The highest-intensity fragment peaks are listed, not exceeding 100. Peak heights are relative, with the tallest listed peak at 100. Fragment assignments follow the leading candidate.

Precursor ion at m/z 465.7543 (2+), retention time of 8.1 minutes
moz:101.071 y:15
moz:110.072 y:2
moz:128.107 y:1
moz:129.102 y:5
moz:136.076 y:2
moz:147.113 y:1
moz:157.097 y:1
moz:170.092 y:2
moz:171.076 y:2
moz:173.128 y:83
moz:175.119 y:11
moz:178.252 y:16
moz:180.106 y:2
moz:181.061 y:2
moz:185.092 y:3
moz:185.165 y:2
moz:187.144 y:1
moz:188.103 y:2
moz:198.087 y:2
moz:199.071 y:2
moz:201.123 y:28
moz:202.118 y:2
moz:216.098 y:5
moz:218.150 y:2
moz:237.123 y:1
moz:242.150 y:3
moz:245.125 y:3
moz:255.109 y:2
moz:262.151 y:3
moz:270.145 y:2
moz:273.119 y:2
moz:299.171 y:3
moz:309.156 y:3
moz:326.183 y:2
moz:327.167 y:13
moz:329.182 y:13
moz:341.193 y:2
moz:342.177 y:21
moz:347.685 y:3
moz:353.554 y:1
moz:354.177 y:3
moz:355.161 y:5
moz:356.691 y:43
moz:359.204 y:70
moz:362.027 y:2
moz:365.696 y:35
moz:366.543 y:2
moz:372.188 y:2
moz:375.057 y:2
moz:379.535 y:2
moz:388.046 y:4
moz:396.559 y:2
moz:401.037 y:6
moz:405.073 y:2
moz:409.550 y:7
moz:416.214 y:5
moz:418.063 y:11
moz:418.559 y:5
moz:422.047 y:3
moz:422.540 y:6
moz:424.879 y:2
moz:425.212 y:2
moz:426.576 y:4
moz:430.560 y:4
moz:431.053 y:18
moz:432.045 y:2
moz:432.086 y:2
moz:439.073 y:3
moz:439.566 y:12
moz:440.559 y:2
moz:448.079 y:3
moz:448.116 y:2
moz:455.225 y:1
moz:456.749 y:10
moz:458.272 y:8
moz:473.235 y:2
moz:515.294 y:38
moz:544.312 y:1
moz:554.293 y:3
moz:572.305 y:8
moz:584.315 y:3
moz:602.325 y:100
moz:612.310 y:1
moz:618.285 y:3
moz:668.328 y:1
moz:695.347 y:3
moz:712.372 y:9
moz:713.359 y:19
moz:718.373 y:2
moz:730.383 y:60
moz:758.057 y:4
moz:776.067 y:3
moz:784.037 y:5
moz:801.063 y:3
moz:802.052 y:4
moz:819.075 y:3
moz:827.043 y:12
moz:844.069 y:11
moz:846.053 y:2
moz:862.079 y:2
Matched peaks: 175.119 = y1 | 262.151 = y2 | 359.204 = y3 | 458.272 = y4 | 515.294 = y5 | 602.325 = y6 | 730.383 = y7 | 365.696 = y7²⁺ | 201.123 = b2 | 329.182 = b3 | 416.214 = b4 | 473.235 = b5 | 572.305 = b6 | 245.125 = y2-NH3 | 341.193 = y3-H2O | 342.177 = y3-NH3 | 584.315 = y6-H2O | 712.372 = y7-H2O | 713.359 = y7-NH3 | 356.691 = y7-H2O²⁺ | 455.225 = b5-H2O | 554.293 = b6-H2O | 173.128 = a2 | 544.312 = a6 | 456.749 = parent-H2O²⁺ | 129.102 = GV-CO internal | 157.097 = GV internal | 185.092 = PS internal | 188.103 = QS-CO internal | 198.087 = QS-H2O internal | 216.098 = QS internal | 242.150 = LQ internal | 255.109 = QSG-H2O internal | 273.119 = QSG internal | 372.188 = QSGV internal | 101.071 = imm Q
Possible peptides:
1. SLQSGVPSR (confident, 99%)
Theoretical neutral mass: 929.4930 Da
Precursor mass error: +1.1 ppm
Precursor neutral mass: 929.494 Da
Cleavage: one end was not made by the enzyme
Order not shown by the fragments: S1-L2

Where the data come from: Organism of origin: Homo sapiens. Proteins were subjected to digestion with trypsin. The spectra come from Orbitrap Fusion Lumos, and fragmentation was by HCD.